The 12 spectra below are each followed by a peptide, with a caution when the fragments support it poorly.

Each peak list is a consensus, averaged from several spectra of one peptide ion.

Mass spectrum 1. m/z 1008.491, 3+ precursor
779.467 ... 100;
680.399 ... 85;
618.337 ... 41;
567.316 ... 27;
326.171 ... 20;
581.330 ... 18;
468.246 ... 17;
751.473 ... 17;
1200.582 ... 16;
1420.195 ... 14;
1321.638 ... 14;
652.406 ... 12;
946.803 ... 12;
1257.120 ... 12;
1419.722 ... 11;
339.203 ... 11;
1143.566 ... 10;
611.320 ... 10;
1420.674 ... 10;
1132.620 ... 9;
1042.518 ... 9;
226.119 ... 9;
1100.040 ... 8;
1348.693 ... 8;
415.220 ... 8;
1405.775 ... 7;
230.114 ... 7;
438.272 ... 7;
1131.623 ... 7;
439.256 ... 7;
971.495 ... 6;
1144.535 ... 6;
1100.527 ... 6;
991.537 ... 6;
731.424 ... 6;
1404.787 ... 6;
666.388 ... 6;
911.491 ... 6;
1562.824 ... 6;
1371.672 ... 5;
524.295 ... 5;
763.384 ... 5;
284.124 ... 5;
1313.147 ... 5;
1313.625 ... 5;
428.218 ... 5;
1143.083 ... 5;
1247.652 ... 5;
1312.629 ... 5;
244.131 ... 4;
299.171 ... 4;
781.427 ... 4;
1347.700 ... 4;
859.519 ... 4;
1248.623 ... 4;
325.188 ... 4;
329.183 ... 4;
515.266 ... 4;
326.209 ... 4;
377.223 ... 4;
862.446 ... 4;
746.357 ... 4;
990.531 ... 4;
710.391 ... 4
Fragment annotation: 230.114 is AAS internal; 325.188 is QPV internal; 326.171 is PVE internal; 439.256 is PVEL internal; 618.337 is y_5; 731.424 is y_6; 859.519 is y_7; 946.803 is y_26+++; 971.495 is y_17++; 1042.518 is y_19++; 1100.040 is y_20++; 1100.527 is y_20++ iso1; 1132.620 is y_10; 1143.566 is y_21++; 1200.582 is y_22++; 1247.652 is y_11; 1248.623 is y_23-NH3++; 1257.120 is y_23++; 1312.629 is y_24-H2O++; 1313.147 is y_24-NH3++; 1321.638 is y_24++; 1348.693 is y_12; 1419.722 is y_26++; 1562.824 is y_14
First choice: GQPVELNSDAASEYTLTDGTN(deam)KIPFQAR [secure, 99%]
Theoretical neutral mass: 3022.4520 Da
Bond coverage: 15 of 27
Order taken from the database: G1-Q2, P3-V4, S12-Y14, T15-L16, G19-N21, P24-R28

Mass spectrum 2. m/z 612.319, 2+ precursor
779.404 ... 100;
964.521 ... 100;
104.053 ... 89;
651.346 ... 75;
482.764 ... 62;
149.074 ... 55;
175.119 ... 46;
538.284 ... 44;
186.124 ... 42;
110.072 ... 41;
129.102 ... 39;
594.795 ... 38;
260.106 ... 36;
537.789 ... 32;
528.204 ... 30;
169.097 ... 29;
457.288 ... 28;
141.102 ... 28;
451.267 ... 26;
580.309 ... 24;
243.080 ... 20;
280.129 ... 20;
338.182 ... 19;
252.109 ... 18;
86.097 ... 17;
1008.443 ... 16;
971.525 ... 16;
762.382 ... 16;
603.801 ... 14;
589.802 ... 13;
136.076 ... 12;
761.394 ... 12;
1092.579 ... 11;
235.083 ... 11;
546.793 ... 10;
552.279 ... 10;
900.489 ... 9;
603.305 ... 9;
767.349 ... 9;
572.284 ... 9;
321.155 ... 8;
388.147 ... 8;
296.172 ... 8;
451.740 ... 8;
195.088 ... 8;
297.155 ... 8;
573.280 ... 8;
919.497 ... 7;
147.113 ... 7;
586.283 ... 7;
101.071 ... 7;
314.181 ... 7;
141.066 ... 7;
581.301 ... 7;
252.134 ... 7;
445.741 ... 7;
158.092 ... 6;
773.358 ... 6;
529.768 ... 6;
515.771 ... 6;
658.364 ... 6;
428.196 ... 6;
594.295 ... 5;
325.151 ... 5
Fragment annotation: 86.097 is imm. L/I; 104.053 is imm. M; 110.072 is imm. H; 158.092 is y_1-NH3; 175.119 is y_1; 195.088 is b_2; 457.288 is y_4; 603.305 is precursor-H2O++; 603.801 is precursor-NH3++; 767.349 is b_7
First choice: HGNVMLDPGKR [probable, 90%]
Theoretical neutral mass: 1222.6241 Da
Bond coverage: 3 of 10
Protein's organism: Escherichia coli
Order taken from the database: H1-G2, N3-D7, P8-K10

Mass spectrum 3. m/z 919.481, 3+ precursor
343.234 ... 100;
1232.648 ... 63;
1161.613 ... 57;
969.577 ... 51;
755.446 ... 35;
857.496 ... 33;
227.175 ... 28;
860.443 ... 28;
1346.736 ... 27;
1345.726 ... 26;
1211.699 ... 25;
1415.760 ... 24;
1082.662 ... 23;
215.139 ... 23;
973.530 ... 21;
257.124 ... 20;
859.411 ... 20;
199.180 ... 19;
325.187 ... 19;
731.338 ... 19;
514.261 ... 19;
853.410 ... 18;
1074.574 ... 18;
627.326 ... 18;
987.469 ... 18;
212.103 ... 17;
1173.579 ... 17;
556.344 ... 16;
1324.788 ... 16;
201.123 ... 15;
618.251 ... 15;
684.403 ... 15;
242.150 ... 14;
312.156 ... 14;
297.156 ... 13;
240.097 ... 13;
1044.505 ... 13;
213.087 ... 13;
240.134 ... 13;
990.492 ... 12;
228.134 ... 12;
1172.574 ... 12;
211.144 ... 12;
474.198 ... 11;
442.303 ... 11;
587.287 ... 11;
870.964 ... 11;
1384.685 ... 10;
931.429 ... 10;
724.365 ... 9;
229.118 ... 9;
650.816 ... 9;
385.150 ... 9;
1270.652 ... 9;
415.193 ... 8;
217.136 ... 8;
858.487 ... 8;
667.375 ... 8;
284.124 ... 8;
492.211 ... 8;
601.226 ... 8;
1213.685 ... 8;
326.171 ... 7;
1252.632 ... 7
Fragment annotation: 284.124 is PGE internal; 297.156 is b_3-NH3; 343.234 is y_3; 415.193 is TAQN internal; 442.303 is y_4; 556.344 is y_5; 587.287 is b_11++; 667.375 is y_6-NH3; 684.403 is y_6; 755.446 is y_7; 969.577 is y_9; 1082.662 is y_10; 1173.579 is b_11; 1211.699 is y_11; 1324.788 is y_12
First choice: GQKPGEGYN(deam)IQQMLEILTAQNVPVK [favoured, 80%]; else GQKPGEGYNIQ(deam)QMLEILTAQNVPVK [outside chance, 10%]
Protein's organism: Escherichia coli

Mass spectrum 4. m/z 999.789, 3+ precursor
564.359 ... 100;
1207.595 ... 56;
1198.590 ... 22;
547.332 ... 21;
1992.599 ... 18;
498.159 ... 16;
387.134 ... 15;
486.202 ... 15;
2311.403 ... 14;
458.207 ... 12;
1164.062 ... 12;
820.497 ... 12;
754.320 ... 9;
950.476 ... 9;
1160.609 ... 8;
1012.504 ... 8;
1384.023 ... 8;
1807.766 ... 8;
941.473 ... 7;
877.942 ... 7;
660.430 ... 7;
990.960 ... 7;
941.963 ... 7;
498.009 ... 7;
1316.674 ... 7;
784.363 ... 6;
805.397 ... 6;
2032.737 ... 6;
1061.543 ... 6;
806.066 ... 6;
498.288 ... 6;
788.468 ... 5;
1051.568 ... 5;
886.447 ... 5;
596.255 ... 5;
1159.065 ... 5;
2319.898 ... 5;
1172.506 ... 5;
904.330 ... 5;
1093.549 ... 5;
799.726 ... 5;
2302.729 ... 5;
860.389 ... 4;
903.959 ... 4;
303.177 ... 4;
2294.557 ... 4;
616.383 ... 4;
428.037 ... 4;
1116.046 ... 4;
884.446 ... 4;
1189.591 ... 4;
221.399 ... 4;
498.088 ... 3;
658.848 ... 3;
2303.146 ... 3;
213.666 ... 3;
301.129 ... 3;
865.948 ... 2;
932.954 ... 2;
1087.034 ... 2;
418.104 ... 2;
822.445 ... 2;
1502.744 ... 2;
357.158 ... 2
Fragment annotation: 303.177 is y_2; 387.134 is b_4-H3PO4; 486.202 is b_5-H3PO4; 658.848 is y_11++; 1051.568 is y_9; 1087.034 is y_20++; 1159.065 is y_22++; 1198.590 is y_23-H2O++; 1207.595 is y_23++; 1316.674 is y_11; 1502.744 is y_13
First choice: GMES(ph)VPSGGGSQDIIADHQGHQAIIEQR [probable, 90%]
Theoretical neutral mass: 2996.3448 Da
Bond coverage: 7 of 27
Protein's organism: Escherichia coli
Order taken from the database: G1-V5, S7-G8, G9-I15, A16-D17, H18-Q19, G20-E26, Q27-R28

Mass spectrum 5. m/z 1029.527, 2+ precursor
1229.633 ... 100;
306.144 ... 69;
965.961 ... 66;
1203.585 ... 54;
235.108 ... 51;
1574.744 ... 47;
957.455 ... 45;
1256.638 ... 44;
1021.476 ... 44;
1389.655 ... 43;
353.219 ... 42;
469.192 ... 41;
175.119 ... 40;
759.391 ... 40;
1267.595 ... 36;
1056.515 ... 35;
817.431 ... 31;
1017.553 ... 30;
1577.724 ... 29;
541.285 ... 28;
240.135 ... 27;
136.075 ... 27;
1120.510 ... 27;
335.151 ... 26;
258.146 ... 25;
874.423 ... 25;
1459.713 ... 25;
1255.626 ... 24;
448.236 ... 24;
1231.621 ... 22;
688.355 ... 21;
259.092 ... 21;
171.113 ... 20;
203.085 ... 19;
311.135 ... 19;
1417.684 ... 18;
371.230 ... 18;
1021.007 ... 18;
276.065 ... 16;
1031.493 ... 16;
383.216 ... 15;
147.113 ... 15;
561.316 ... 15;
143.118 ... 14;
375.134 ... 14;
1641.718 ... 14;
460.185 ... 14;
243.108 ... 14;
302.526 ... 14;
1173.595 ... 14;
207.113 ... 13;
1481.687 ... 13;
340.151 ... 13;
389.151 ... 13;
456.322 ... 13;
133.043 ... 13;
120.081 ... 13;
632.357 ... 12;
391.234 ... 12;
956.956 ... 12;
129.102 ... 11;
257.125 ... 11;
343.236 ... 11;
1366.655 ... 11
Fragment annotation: 133.043 is imm. C(cam); 143.118 is a_2; 171.113 is b_2; 175.119 is y_1; 240.135 is b_3-H2O; 257.125 is NAA internal; 258.146 is b_3; 335.151 is y_2; 343.236 is a_4; 353.219 is b_4-H2O; 371.230 is b_4; 448.236 is y_3; 561.316 is y_4; 632.357 is y_5; 817.431 is y_7; 1017.553 is y_9; 1021.007 is precursor-NH3++; 1229.633 is y_11; 1389.655 is y_12; 1574.744 is y_14
First choice: GISLLGQC(cam)PDSINAALIC(cam)R [secure, 99%]
Theoretical neutral mass: 2057.0398 Da
Bond coverage: 13 of 18
Protein's organism: Escherichia coli
Order taken from the database: G1-I2, G6-Q7, P9-D10, S11-I12, N13-A14

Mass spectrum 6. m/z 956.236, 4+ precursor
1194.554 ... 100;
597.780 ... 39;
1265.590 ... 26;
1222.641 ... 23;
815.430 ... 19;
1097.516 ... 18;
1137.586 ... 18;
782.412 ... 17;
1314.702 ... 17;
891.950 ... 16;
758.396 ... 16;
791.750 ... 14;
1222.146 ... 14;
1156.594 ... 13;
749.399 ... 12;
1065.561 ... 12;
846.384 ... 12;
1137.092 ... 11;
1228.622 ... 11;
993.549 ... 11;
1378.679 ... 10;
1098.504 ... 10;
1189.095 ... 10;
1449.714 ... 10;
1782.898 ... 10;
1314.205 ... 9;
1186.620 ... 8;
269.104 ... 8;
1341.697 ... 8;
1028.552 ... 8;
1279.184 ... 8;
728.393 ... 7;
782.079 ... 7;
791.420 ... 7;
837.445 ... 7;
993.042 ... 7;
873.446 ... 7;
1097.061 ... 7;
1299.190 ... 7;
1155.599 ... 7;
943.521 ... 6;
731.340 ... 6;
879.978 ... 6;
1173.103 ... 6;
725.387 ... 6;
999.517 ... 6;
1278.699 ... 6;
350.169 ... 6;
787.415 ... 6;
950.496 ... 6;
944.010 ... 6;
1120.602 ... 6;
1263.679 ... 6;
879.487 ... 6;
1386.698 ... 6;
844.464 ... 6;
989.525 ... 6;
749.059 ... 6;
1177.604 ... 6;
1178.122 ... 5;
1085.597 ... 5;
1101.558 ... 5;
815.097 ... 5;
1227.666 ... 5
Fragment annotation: 269.104 is b_2; 350.169 is b_9+++; 597.780 is y_10++; 725.387 is y_13++; 731.340 is PPEMYI internal; 791.750 is b_22+++; 815.430 is b_23+++; 844.464 is b_14++; 879.978 is b_15++; 993.549 is b_18++; 1097.516 is y_9; 1098.504 is y_9 iso1; 1137.586 is b_21++; 1178.122 is b_22-H2O++; 1189.095 is y_23++; 1194.554 is y_10; 1222.641 is b_23++; 1265.590 is y_11; 1279.184 is b_24++; 1314.702 is b_25++; 1378.679 is y_12; 1449.714 is y_13
First choice: HMVHELVSN(deam)LRKELAGVAGC(cam)AVAIAPPEMYIDMAK [probable, 90%]
Theoretical neutral mass: 3820.9137 Da
Bond coverage: 12 of 34
Protein's organism: Escherichia coli
Order taken from the database: H1-M2, V3-N9, L10-K12, E13-L14, G16-A18, G19-A21, P27-K35

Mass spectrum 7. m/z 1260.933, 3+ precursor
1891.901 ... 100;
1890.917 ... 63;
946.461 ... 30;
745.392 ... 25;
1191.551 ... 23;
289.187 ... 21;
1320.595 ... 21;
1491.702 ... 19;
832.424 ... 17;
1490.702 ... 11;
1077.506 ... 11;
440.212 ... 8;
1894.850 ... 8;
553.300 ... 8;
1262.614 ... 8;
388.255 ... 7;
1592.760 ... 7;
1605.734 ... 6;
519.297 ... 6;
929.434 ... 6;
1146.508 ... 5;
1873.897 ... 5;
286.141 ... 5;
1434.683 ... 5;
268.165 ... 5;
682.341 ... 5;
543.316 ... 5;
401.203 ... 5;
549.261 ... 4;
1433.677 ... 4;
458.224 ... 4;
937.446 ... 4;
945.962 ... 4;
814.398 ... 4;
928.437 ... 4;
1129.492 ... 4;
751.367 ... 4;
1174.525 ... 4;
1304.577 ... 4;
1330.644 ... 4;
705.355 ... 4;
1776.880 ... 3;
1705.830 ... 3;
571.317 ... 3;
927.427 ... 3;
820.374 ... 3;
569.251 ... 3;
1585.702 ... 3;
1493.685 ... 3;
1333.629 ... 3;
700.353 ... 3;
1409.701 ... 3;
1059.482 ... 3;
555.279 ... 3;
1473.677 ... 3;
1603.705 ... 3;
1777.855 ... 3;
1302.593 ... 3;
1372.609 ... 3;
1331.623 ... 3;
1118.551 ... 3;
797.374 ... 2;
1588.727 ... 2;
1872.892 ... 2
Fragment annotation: 458.224 is y_9-H2O++; 549.261 is y_5; 705.355 is y_7; 820.374 is y_8; 1118.551 is y_12; 1333.629 is y_14; 1434.683 is y_15; 1473.677 is y_16-H2O; 1491.702 is y_16; 1588.727 is y_31-NH3++; 1592.760 is y_17; 1705.830 is y_18; 1776.880 is y_19; 1777.855 is y_19 iso1; 1890.917 is precursor++
First choice: GTEWNQQRMKDLSSNTQALTGTNTGGAIDGVSATDR [probable, 90%]
Theoretical neutral mass: 3779.7769 Da
Bond coverage: 10 of 35
Order taken from the database: G1-Q17, N23-T24, G25-I28, G30-V31, S32-R36

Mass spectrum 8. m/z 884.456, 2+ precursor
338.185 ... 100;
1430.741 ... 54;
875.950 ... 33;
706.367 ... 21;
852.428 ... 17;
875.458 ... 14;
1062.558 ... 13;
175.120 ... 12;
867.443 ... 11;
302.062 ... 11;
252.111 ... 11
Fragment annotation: 175.120 is y_1; 252.111 is b_2; 338.185 is y_2; 706.367 is y_5; 875.458 is precursor-H2O++; 875.950 is precursor-NH3++; 1062.558 is b_9; 1430.741 is b_12
First choice: HNHALVFKDRPDYR [probable, 90%]
Theoretical neutral mass: 1766.8965 Da
Bond coverage: 4 of 13
Protein's organism: Escherichia coli
Order taken from the database: H1-N2, H3-D9, R10-D12

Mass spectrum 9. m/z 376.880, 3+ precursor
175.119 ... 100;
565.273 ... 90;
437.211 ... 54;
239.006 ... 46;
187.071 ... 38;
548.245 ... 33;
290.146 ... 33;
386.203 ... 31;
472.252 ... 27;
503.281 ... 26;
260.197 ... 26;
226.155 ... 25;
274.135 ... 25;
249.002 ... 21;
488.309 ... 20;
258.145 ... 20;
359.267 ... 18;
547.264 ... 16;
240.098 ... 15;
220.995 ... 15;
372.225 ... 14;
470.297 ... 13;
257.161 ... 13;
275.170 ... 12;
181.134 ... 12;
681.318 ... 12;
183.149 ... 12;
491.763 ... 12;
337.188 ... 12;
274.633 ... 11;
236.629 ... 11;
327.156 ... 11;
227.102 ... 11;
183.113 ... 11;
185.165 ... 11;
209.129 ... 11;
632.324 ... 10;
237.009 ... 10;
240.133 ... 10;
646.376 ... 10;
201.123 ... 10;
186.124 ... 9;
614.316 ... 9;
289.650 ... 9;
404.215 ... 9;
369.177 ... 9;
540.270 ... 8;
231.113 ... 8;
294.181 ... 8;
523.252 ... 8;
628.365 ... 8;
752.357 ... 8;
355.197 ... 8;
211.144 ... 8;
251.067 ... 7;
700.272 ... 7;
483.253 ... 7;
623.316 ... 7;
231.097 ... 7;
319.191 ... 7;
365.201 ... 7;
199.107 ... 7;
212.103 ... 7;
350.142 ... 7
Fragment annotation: 186.124 is b_2; 257.161 is y_2-H2O; 258.145 is y_2-NH3; 275.170 is y_2; 386.203 is y_3-H2O; 404.215 is y_3; 472.252 is y_8++; 483.253 is b_9-NH3++; 491.763 is b_9++; 503.281 is y_4; 614.316 is y_5-H2O; 632.324 is y_5
First choice: GKPLTEVEQK [secure, 98%]
Theoretical neutral mass: 1127.6186 Da
Bond coverage: 6 of 9
Protein's organism: Escherichia coli
Order taken from the database: G1-K2, P3-T5
Another precursor seems to contribute: KPEQGTEVLK (3+, m/z 376.88): 226.155 is b_2; 260.197 is y_2; 355.197 is b_3; 359.267 is y_3; 488.309 is y_4; 540.270 is b_5; 646.376 is y_6

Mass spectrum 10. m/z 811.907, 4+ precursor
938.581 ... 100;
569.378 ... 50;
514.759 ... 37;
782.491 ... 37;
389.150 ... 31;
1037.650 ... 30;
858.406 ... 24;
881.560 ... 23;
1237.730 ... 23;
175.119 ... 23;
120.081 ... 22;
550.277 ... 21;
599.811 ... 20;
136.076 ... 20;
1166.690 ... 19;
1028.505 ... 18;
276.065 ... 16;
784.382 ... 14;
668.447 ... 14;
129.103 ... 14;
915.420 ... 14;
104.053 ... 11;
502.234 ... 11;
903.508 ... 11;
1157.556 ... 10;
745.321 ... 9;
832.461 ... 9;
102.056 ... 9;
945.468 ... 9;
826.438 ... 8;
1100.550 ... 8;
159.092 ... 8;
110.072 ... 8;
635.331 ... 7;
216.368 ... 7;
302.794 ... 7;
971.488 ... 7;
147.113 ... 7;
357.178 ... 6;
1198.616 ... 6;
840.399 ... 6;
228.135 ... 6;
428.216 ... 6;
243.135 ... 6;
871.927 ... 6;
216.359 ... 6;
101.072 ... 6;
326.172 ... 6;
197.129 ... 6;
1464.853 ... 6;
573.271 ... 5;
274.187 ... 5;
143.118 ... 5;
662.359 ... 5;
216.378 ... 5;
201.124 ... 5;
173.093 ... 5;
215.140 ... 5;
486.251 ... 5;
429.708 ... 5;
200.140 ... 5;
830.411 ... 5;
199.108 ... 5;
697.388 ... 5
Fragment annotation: 102.056 is imm. E; 104.053 is imm. M; 110.072 is imm. H; 120.081 is imm. F; 129.103 is y_1-H2O; 147.113 is y_1; 159.092 is imm. W; 326.172 is PEV internal; 357.178 is DIAG internal; 514.759 is b_8++; 662.359 is y_6; 784.382 is b_6; 832.461 is y_8; 903.508 is y_9; 915.420 is b_7; 1028.505 is b_8; 1100.550 is y_21-NH3++; 1157.556 is b_9
First choice: HLAEFWMLEPEVAFAN(deam)LNDIAGLAEAMLK [uncertain, 45%]; else HLAEFWMLEPEVAFANLN(deam)DIAGLAEAMLK [uncertain, 40%]
Protein's organism: Escherichia coli

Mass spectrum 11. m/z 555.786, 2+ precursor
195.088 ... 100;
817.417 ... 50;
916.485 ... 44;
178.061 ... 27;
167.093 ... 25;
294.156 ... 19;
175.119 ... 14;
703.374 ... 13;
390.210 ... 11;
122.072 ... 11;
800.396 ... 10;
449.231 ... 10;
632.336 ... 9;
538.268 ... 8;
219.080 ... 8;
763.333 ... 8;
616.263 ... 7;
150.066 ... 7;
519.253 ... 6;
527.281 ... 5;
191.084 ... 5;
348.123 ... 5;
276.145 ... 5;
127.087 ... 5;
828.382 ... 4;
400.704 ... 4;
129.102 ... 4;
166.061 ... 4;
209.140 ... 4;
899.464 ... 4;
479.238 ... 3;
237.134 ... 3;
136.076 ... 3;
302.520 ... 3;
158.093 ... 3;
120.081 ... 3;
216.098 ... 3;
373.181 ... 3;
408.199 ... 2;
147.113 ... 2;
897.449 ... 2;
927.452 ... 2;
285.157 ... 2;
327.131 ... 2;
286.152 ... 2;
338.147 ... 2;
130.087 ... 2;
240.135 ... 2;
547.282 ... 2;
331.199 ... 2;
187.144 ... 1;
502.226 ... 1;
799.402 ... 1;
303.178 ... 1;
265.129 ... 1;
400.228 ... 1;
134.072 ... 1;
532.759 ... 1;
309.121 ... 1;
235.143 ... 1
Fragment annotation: 158.093 is y_1-NH3; 167.093 is a_2; 175.119 is y_1; 195.088 is b_2; 209.140 is HV-CO internal; 216.098 is SQ internal; 237.134 is HV internal; 276.145 is b_3-H2O; 285.157 is VNA internal; 286.152 is y_2-NH3; 294.156 is b_3; 303.178 is y_2; 373.181 is y_3-NH3; 390.210 is y_3; 408.199 is b_4; 479.238 is b_5; 502.226 is y_4-NH3; 519.253 is y_4; 527.281 is y_9++; 632.336 is y_5; 703.374 is y_6; 799.402 is y_7-H2O; 800.396 is y_7-NH3; 817.417 is y_7; 899.464 is y_8-NH3; 916.485 is y_8
First choice: GHVNALESQR [secure, 99%]
Theoretical neutral mass: 1109.5578 Da
Bond coverage: 9 of 9
Protein's organism: Escherichia coli
Order taken from the database: none

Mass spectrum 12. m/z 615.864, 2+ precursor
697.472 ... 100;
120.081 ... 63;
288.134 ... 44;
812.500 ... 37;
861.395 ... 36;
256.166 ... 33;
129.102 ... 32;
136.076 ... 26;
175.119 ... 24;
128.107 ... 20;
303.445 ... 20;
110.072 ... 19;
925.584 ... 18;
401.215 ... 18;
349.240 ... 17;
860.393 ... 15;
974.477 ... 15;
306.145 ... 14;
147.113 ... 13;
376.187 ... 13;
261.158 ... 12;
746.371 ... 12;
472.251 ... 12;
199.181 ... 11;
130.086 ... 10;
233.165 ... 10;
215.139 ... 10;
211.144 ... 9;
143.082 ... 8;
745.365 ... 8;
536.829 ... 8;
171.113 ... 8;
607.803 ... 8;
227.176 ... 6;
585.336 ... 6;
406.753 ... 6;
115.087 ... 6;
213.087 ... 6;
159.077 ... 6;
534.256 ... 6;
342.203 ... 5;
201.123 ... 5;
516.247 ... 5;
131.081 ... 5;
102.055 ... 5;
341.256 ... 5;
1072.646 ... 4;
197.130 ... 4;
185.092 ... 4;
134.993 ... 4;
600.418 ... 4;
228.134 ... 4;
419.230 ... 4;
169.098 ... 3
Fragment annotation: 120.081 is imm. F; 131.081 is a_2; 159.077 is b_2; 169.098 is PA internal; 175.119 is y_1; 185.092 is DP-CO internal; 199.181 is LI-CO internal; 213.087 is DP internal; 227.176 is LI internal; 233.165 is FL-CO internal; 261.158 is FL internal; 288.134 is b_3-H2O; 306.145 is b_3; 349.240 is y_6++; 376.187 is FLD internal; 401.215 is b_4-H2O; 406.753 is y_7++; 419.230 is b_4; 516.247 is b_5-H2O; 534.256 is b_5; 536.829 is y_9++; 600.418 is y_5; 697.472 is y_6; 812.500 is y_7; 925.584 is y_8; 1072.646 is y_9
First choice: GTFLDPALIKR [secure, 99%]
Theoretical neutral mass: 1229.7132 Da
Bond coverage: 6 of 10
Order taken from the database: G1-T2, A7-K10

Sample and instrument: The sample was prepared from Escherichia coli. Precursors were fragmented using HCD.